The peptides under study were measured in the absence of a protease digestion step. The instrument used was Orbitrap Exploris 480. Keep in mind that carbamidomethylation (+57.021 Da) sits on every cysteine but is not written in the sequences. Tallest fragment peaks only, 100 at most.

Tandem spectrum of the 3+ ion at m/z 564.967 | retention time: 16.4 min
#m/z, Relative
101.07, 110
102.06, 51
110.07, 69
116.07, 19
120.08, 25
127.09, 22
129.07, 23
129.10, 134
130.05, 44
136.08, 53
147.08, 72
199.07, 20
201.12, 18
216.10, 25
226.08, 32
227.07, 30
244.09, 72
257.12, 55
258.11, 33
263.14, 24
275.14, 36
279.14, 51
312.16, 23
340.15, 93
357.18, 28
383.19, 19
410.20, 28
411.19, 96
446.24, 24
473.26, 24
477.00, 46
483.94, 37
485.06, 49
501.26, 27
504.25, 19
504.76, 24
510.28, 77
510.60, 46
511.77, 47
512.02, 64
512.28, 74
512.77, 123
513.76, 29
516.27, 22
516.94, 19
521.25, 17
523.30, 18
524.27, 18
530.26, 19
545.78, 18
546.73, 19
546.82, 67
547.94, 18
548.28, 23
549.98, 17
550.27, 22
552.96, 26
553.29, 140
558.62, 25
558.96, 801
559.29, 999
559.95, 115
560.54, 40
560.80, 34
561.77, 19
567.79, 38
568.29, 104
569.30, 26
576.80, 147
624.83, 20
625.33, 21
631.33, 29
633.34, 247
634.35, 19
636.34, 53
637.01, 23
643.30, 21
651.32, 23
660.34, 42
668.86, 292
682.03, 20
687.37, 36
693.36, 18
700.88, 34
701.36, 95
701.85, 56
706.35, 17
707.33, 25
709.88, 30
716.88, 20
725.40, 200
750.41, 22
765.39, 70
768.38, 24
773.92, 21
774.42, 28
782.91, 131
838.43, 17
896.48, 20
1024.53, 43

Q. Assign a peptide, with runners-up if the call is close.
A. {"QDLALQGAKERAHQQ": 0.99}

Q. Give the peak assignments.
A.
y1	147.08
y2	275.14
y6	768.38
y7	896.48
y9	1024.53
y9²⁺	512.77
y10²⁺	576.80
y11²⁺	633.34
y12²⁺	668.86
y12³⁺	446.24
y13²⁺	725.40
y13³⁺	483.94
y14²⁺	782.91
b2	244.09
b3	357.18
b13²⁺	709.88
b14²⁺	773.92
y1-H2O	129.07
y1-NH3	130.05
y2-H2O	257.12
y2-NH3	258.11
y9-NH3²⁺	504.25
y10-H2O²⁺	567.79
y10-NH3²⁺	568.29
y11-NH3²⁺	624.83
y12-NH3²⁺	660.34
b2-H2O	226.08
b2-NH3	227.07
b3-NH3	340.15
b4-H2O	410.20
b4-NH3	411.19
b5-H2O	523.30
b5-NH3	524.27
b13-H2O²⁺	700.88
b13-NH3²⁺	701.36
b14-NH3²⁺	765.39
a1	101.07
a2	216.10
prec-H2O³⁺	558.96
prec-NH3³⁺	559.29
imm(E)	102.06
imm(H)	110.07
y9-NH3²⁺ 13C	504.76
y11-NH3²⁺ 13C	625.33
b14²⁺ 13C	774.42